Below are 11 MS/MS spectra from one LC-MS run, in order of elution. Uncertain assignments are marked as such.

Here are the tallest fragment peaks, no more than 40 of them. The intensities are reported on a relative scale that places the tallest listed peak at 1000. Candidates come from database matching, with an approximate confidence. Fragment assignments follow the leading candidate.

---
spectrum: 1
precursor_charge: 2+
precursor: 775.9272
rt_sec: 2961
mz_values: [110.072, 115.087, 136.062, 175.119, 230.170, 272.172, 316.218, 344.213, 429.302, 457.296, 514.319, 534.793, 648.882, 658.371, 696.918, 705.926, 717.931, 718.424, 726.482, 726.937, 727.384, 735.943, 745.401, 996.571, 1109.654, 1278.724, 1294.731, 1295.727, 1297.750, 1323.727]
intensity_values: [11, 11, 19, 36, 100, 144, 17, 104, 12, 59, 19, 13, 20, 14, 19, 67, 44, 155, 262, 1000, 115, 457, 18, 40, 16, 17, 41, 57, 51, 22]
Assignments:
  175.119 y1 +R
  272.172 y2 +P
  726.482 y4 +PK[TMT6plex]
  344.213 b1 +[TMT6plex]-N
  457.296 b2 +L
  514.319 b3 +G
  658.371 b5 +SG
  996.571 y8-H3PO4
  1109.654 y9-H3PO4
  316.218 a1
  429.302 a2
  726.937 prec-H3PO4++
  230.170 tag ion
ID: [TMT6plex]-NLGSGS[Phospho]PK[TMT6plex]PR
Match probability: 98%
Other contenders: none

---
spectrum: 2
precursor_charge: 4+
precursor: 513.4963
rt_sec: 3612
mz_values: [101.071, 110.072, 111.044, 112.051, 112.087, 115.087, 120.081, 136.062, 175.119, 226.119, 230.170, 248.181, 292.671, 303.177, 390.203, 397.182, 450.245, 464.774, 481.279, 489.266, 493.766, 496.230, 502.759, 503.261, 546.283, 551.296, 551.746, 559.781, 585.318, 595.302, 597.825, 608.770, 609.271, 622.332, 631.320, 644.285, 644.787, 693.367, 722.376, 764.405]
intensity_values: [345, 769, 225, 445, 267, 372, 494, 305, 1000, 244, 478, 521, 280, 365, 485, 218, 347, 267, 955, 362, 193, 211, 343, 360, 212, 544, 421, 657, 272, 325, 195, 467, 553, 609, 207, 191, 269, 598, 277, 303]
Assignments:
  175.119 y1 +R
  303.177 y2 +Q
  450.245 y3 +F
  551.296 y4 +T
  622.332 y5 +A
  693.367 y6 +A
  764.405 y7 +A
  551.746 b8++
  608.770 b9++ +N
  644.285 b10++ +A
  585.318 b4-H3PO4
  722.376 b5-H3PO4
  390.203 b6-H3PO4++
  502.759 b8-H3PO4++
  559.781 b9-H3PO4++
  595.302 b10-H3PO4++
  226.119 int PQ
  397.182 int GPQN
  101.071 imm(Q)
  110.072 imm(H)
  112.087 imm(R-NH3)
  120.081 imm(F)
  230.170 tag ion
  503.261 b8-H3PO4++ iso1
  609.271 b9++ iso1
  644.787 b10++ iso1
ID: [TMT6plex]-T[Phospho]GSQHGPQNAAAATFQR
Match probability: 60%
Other contenders: [TMT6plex]-TGS[Phospho]QHGPQNAAAATFQR, 35%

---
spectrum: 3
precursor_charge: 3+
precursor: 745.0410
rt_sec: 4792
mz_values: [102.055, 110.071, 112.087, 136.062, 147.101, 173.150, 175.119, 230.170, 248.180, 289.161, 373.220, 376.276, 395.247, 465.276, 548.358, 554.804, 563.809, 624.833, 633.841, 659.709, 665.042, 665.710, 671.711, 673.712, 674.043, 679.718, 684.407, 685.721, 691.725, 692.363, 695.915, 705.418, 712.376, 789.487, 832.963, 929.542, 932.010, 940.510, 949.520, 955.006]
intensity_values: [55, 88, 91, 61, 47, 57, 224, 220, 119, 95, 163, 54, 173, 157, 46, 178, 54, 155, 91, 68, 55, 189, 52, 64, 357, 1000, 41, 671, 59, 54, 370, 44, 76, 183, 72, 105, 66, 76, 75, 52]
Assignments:
  175.119 y1 +R
  373.220 y3 +PT
  789.487 b3 +[TMT6plex]-SK[TMT6plex]D
  395.247 b3++
  554.804 y9-H3PO4++
  929.542 b5-H3PO4
  465.276 b5-H3PO4++
  705.418 b9-H3PO4++
  712.376 prec-H3PO4+++
  112.087 imm(R-NH3)
  230.170 tag ion
ID: [TMT6plex]-SK[TMT6plex]DAS[Phospho]PINRWS[Phospho]PTR
Match probability: 90%
Other contenders: none

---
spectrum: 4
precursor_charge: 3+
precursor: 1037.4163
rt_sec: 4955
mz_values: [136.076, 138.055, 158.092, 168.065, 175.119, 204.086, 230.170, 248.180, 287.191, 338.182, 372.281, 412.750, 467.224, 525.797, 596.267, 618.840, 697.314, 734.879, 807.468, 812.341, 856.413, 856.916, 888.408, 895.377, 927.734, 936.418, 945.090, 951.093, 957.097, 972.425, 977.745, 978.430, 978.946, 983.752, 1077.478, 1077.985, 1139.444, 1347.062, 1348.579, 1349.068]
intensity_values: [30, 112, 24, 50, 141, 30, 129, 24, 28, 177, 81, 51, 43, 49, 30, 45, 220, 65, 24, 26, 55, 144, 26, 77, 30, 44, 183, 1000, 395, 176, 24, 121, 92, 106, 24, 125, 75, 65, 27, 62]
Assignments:
  175.119 y1 +R
  338.182 y2 +Y
  467.224 y3 +E
  596.267 y4 +E
  697.314 y5 +T
  812.341 y6 +D
  287.191 b1 +[TMT6plex]-G
  158.092 y1-NH3
  895.377 y7-H3PO4
  1139.444 y9-H3PO4
  888.408 b15-H3PO4++
  372.281 a2
  136.076 imm(Y)
  230.170 tag ion
ID: [TMT6plex]-GLM[Oxidation]AGGRPEGQYS[Phospho]EDEDT[Phospho]DTEEYR
Match probability: 75%
Other contenders: [TMT6plex]-GLM[Oxidation]AGGRPEGQY[Phospho]SEDEDT[Phospho]DTEEYR, 15%

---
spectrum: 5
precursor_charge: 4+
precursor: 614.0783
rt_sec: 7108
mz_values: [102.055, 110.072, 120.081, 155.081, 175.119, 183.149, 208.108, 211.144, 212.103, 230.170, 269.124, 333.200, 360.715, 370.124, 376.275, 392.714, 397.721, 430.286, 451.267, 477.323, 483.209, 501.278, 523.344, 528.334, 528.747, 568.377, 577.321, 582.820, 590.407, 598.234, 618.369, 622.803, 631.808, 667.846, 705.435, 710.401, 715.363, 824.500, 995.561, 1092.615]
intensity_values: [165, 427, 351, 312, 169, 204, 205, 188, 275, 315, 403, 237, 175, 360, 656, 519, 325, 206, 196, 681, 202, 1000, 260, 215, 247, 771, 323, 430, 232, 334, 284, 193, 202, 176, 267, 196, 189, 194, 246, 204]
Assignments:
  175.119 y1 +R
  501.278 y5
  824.500 y8 +PLL
  995.561 y11 +GGG
  1092.615 y12 +P
  631.808 b11++
  568.377 b3-H3PO4
  582.820 b11-H3PO4++
  622.803 b11-H2O++
  212.103 int PGG
  269.124 int PGGG
  230.170 tag ion
ID: [TMT6plex]-RLS[Phospho]PPGGSGSGVPGGGPLLPTAGR
Match probability: 75%
Other contenders: [TMT6plex]-RLSPPGGS[Phospho]GSGVPGGGPLLPTAGR, 10%; [TMT6plex]-RLSPPGGSGS[Phospho]GVPGGGPLLPTAGR, 5%

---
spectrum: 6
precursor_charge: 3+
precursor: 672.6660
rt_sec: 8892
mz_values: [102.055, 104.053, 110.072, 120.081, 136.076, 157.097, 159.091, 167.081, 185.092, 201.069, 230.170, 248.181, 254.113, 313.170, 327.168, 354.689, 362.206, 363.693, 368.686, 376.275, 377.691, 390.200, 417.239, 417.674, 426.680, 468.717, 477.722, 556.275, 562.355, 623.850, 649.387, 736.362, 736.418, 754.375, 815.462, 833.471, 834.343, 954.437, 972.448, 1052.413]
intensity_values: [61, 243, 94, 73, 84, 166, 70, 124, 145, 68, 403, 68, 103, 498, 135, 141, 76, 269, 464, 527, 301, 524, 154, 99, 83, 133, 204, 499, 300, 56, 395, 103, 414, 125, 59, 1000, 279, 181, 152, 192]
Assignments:
  376.275 y1 +K[TMT6plex]
  562.355 y2 +W
  649.387 y3 +S
  736.418 y4 +S
  833.471 y5 +P
  417.239 y5++
  390.200 b1 +[TMT6plex]-C[Carbamidomethyl]
  815.462 y5-H2O
  556.275 b3-H3PO4
  754.375 b5-H3PO4
  834.343 b5-H2O
  972.448 b7-H3PO4
  1052.413 b7-H2O
  362.206 a1
  157.097 int PS-CO
  167.081 int PS-H2O
  185.092 int PS
  104.053 imm(M)
  159.091 imm(W)
  230.170 tag ion
ID: [TMT6plex]-C[Carbamidomethyl]PS[Phospho]PTMSLPSSWK[TMT6plex]
Match probability: 99%
Other contenders: none

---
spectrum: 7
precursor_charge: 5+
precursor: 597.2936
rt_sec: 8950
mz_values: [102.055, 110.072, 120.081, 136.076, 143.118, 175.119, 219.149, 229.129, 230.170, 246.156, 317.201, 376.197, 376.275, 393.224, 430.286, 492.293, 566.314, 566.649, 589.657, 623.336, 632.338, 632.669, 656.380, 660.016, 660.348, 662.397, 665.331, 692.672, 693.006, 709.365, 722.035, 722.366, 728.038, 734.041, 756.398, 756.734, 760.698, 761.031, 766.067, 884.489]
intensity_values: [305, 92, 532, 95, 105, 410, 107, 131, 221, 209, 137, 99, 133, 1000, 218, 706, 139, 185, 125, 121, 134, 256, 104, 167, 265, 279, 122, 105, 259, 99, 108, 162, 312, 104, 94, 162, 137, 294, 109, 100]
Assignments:
  175.119 y1 +R
  246.156 y2 +A
  393.224 y3 +F
  492.293 y4 +V
  662.397 y6 +GL
  317.201 b1 +[TMT6plex]-S
  430.286 b2 +L
  656.380 b4 +PE
  884.489 b6 +LD
  229.129 y2-NH3
  376.197 y3-NH3
  102.055 imm(E)
  120.081 imm(F)
  230.170 tag ion
ID: [TMT6plex]-SLPELDRDK[TMT6plex]SDS[Phospho]ET[Phospho]EGLVFAR
Match probability: 35%
Other contenders: [TMT6plex]-SLPELDRDK[TMT6plex]S[Phospho]DSET[Phospho]EGLVFAR, 25%; [TMT6plex]-SLPELDRDK[TMT6plex]S[Phospho]DS[Phospho]ETEGLVFAR, 25%

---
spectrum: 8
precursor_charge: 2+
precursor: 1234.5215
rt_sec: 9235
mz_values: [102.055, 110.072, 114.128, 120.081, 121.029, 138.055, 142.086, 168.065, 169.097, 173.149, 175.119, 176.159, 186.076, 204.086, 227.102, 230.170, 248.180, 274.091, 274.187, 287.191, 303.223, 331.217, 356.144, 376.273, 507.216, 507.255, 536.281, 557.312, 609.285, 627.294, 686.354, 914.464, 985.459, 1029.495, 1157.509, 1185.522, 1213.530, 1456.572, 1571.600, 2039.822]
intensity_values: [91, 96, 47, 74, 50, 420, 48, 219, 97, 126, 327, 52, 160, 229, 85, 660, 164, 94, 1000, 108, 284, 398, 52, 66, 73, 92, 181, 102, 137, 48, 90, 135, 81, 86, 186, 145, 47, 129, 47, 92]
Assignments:
  175.119 y1 +R
  274.187 y2 +V
  536.281 y4 +FD
  1157.509 y9
  331.217 b1 +[TMT6plex]-T
  557.312 b3 +PE
  686.354 b4 +E
  914.464 b6 +LD
  1029.495 b7 +D
  1456.572 y12-H3PO4
  1571.600 y13-H3PO4
  2039.822 y17-H3PO4
  1213.530 b9-H3PO4
  303.223 a1
  1185.522 prec-H3PO4++
  227.102 int PE
  356.144 int PEE
  102.055 imm(E)
  120.081 imm(F)
  230.170 tag ion
ID: [TMT6plex]-TPEELDDS[Phospho]DFETEDFDVR
Match probability: 99%
Other contenders: none

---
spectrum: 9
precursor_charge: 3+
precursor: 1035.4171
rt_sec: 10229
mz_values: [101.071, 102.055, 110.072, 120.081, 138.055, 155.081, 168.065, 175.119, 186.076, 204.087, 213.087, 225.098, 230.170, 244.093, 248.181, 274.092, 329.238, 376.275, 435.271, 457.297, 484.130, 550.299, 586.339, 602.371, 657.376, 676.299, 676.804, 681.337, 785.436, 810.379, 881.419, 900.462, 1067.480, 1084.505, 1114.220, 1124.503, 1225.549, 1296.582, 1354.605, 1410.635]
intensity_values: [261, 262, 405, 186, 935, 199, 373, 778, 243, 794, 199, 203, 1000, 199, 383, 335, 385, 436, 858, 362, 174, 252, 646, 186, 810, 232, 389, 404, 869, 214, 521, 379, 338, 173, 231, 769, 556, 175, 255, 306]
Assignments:
  175.119 y1 +R
  435.271 y3 +FL
  550.299 y4 +D
  681.337 y5 +M
  810.379 y6 +E
  881.419 y7 +A
  1124.503 y10 +GGE
  1225.549 y11 +T
  1296.582 y12 +A
  1410.635 y14 +GG
  329.238 b1 +[TMT6plex]-V
  457.297 b2 +Q
  586.339 b3 +E
  657.376 b4 +A
  785.436 b5 +Q
  900.462 b6 +D
  1084.505 b8-H3PO4
  244.093 int QD
  101.071 imm(Q)
  102.055 imm(E)
  120.081 imm(F)
  230.170 tag ion
ID: [TMT6plex]-VQEAQDS[Phospho]DS[Phospho]DTEGGATGGEAEMDFLR
Match probability: 50%
Other contenders: [TMT6plex]-VQEAQDS[Phospho]DSDT[Phospho]EGGATGGEAEMDFLR, 35%; [TMT6plex]-VQEAQDSDS[Phospho]DT[Phospho]EGGATGGEAEMDFLR, 15%

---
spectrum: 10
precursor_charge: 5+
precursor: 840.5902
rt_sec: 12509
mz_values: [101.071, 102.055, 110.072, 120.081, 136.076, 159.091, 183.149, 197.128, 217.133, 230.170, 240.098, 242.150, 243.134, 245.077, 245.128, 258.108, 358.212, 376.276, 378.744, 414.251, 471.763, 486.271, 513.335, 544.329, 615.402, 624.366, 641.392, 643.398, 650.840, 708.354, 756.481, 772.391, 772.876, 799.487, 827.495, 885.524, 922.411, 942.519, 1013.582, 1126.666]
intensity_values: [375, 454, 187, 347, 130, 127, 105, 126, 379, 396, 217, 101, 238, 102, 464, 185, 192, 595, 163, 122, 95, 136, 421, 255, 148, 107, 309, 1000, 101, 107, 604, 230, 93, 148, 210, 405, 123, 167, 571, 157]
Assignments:
  376.276 y1 +K[TMT6plex]
  513.335 y2 +H
  641.392 y3 +Q
  827.495 y5 +SV
  414.251 y5++
  942.519 y6 +D
  471.763 y6++
  544.329 b4
  643.398 b5 +V
  756.481 b6 +L
  885.524 b7 +E
  1013.582 b8 +Q
  1126.666 b9 +I
  624.366 y3-NH3
  615.402 a5
  217.133 int PF-CO
  240.098 int EQ-H2O
  242.150 int QI
  243.134 int LE
  245.077 int ED
  245.128 int PF
  258.108 int EQ
  358.212 int IPF
  486.271 int QIPF
  101.071 imm(Q)
  102.055 imm(E)
  110.072 imm(H)
  120.081 imm(F)
  230.170 tag ion
ID: [TMT6plex]-LGGSVLEQIPFLQNC[Carbamidomethyl]EDEDS[Phospho]DEDDELDSVQHK[TMT6plex]
Match probability: 90%
Other contenders: none

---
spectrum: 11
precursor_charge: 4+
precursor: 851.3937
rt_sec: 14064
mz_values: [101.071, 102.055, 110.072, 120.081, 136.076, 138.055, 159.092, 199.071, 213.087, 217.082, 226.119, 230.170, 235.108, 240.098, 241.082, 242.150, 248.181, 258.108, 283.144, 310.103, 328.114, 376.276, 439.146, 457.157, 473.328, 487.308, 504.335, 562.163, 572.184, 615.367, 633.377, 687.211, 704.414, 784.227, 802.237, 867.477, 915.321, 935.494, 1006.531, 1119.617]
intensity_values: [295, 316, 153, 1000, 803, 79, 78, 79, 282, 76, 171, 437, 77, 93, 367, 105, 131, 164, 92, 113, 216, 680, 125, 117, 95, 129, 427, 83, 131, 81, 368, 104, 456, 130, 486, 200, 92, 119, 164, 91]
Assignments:
  376.276 y1 +K[TMT6plex]
  504.335 y2 +Q
  633.377 y3 +E
  704.414 y4 +A
  867.477 y5 +Y
  487.308 y2-NH3
  615.367 y3-H2O
  241.082 b2-H3PO4
  328.114 b3-H3PO4
  457.157 b4-H3PO4
  572.184 b5-H3PO4
  687.211 b6-H3PO4
  802.237 b7-H3PO4
  915.321 b8-H3PO4
  199.071 int ES-H2O
  217.082 int ES
  226.119 int PQ
  235.108 int YA
  240.098 int QE-H2O
  242.150 int QL
  258.108 int QE
  101.071 imm(Q)
  102.055 imm(E)
  110.072 imm(H)
  120.081 imm(F)
  136.076 imm(Y)
  230.170 tag ion
ID: [Acetyl]-S[Phospho]ESEDDDIPQLSSHTLAALQEFYAEQK[TMT6plex]
Match probability: 70%
Other contenders: [Acetyl]-SES[Phospho]EDDDIPQLSSHTLAALQEFYAEQK[TMT6plex], 20%

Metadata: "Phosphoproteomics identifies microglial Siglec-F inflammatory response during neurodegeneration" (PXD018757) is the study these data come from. The origin of the sample is Mus musculus. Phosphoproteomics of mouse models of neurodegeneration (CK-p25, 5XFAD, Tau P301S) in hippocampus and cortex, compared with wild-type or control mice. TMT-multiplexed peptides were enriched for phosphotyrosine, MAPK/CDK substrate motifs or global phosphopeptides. The sample: method: TMT labelled, phosphopeptide enrichment, LC-MS/MS. For digestion, trypsin was used. The spectra were recorded with HCD fragmentation.